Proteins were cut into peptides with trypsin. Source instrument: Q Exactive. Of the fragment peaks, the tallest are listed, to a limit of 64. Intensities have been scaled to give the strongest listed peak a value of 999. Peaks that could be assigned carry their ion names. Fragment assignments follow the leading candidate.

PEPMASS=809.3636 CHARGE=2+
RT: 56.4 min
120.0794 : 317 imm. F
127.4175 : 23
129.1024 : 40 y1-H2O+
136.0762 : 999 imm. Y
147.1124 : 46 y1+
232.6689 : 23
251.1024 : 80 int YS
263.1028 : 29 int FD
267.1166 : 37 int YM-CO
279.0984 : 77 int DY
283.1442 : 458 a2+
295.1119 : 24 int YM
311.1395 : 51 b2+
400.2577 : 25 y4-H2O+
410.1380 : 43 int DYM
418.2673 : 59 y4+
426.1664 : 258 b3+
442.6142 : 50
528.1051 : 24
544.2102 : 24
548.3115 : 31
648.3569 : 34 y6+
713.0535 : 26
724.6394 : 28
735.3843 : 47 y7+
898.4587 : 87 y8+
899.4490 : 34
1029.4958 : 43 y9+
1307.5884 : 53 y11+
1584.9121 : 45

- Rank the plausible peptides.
  YFDYMYSTEGTLK, 0.99

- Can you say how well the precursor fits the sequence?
  The calculated m/z comes out at 809.3607, for an error of +3.6 ppm.